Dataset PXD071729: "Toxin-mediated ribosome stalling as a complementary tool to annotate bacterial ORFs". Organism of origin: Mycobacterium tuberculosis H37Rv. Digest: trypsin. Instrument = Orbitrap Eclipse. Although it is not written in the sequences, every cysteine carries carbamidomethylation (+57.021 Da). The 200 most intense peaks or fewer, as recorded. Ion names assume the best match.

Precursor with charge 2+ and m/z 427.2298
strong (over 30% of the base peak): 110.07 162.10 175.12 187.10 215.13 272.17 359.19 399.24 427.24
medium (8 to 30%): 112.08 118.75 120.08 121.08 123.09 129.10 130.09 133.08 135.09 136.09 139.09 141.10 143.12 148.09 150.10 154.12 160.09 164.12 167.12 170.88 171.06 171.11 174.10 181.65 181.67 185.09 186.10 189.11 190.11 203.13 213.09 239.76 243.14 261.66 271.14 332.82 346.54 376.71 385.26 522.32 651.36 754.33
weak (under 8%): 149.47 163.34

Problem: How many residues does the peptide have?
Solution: Length: 7 residues.

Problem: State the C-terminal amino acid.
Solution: That is arginine (R).

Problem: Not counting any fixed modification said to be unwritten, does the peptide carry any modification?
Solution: None.

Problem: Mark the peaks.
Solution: [(175.12, "y_1"), (272.17, "y_2"), (110.07, "immonium H"), (522.32, "y_4"), (385.26, "y_3"), (651.36, "y_5"), (261.66, "y_4^2"), (185.09, "b_2-18"), (376.71, "y_6^2")]

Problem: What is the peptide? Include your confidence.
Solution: TTEHLPR
Conf.: 0.99

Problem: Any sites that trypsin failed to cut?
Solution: None.

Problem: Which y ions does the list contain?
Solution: y1, y2, y3, y4, y5 and y6.